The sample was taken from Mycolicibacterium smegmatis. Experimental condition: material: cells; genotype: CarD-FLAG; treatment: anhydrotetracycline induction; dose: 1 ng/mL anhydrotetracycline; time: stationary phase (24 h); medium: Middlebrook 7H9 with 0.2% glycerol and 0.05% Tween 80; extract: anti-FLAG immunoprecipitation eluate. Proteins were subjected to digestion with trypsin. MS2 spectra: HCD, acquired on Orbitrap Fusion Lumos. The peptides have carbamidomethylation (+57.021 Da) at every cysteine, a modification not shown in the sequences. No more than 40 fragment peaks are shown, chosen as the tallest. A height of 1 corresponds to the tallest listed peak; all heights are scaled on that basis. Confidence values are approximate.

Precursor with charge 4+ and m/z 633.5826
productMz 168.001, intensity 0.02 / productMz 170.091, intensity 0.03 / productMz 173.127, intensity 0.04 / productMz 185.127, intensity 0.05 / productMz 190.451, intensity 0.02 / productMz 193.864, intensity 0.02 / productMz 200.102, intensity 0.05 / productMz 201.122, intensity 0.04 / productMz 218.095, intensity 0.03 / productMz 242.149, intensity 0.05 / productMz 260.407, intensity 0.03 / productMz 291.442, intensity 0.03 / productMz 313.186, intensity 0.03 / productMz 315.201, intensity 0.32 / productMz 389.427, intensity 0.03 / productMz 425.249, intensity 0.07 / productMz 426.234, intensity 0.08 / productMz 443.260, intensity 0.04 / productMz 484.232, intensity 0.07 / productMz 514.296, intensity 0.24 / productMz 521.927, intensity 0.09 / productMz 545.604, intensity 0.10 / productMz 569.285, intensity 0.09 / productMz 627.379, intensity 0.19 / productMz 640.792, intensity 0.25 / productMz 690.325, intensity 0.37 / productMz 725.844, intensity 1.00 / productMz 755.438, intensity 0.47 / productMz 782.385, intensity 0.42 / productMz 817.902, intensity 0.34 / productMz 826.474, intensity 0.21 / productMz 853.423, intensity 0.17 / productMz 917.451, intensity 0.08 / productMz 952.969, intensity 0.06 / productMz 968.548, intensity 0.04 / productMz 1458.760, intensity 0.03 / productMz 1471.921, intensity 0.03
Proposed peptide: ALSHFGEHSAGWVALAAAGALAQPAK
Assignment confidence: 99%
Not ruled out: none in contention
Formula: C115H175N33O32 | Theoretical neutral mass: 2530.3081 Da | Precursor mass error: -2.7 ppm | Bond coverage: 13 of 25 | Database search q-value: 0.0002 | Taxon: Mycolicibacterium smegmatis | Neutral mass: 2530.301 Da | Order not shown by the fragments: A1-L2, S3-W12, P24-K26
Marked peaks:
315.20: y3+
443.26: y4+
514.30: y5+
627.38: y6+
755.44: y8+
826.47: y9+
968.55: y11+
185.13: b2+
640.79: b12++
690.33: b13++
725.84: b14++
484.23: b14+++
782.39: b15++
521.93: b15+++
817.90: b16++
545.60: b16+++
853.42: b17++
569.29: b17+++
917.45: b19++
952.97: b20++
201.12: y2-NH3+
425.25: y4-H2O+
426.23: y4-NH3+
200.10: AQ internal
242.15: GAL internal
313.19: LAQ internal